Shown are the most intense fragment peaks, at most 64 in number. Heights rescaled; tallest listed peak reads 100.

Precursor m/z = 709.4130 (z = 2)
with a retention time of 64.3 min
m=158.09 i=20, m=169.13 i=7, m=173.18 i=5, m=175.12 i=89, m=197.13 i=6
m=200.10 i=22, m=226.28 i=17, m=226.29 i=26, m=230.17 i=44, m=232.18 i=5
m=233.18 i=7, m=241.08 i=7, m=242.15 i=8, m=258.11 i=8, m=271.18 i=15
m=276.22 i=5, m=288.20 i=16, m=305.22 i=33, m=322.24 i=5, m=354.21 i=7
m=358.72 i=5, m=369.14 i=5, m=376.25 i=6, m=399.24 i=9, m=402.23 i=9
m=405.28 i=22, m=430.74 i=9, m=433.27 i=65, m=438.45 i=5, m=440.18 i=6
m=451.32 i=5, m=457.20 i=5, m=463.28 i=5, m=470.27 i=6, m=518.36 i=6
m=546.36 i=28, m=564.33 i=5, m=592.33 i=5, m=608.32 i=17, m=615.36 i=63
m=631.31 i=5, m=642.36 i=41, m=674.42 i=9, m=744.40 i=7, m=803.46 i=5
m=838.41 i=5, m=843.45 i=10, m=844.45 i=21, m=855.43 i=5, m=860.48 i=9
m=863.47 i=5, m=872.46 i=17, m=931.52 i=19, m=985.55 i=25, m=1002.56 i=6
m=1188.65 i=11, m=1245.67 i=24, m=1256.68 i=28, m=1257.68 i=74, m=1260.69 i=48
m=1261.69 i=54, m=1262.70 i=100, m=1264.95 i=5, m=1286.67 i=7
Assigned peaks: 175.12 -> y1 +R | 288.20 -> y2 +L | 615.36 -> y6 | 744.40 -> y7 +E | 872.46 -> y8 +Q | 985.55 -> y9 +L | 433.27 -> b1 +(tmtpro)-Q | 546.36 -> b2 +L | 674.42 -> b3 +Q | 803.46 -> b4 +E | 860.48 -> b5 +G | 931.52 -> b6 +A | 1002.56 -> b7 +A | 158.09 -> y1-17 | 271.18 -> y2-17 | 399.24 -> y3-17 | 470.27 -> y4-17 | 855.43 -> y8-17 | 843.45 -> b5-17 | 405.28 -> a1 | 518.36 -> a2 | 200.10 -> GAA internal | 258.11 -> EGA internal | 305.22 -> whole tag
Possible identities:
  (tmtpro)-QLQEGAAQLR: very strong
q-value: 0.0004
Order taken from the database: none

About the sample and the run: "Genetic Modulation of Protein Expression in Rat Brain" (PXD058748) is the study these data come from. Sampled organism(s): Rattus norvegicus. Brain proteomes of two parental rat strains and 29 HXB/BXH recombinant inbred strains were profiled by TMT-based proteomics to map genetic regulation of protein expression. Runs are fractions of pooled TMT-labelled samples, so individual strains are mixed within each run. The proteins underwent trypsin digestion. Mass spectrometer Orbitrap Fusion, fragmentation HCD.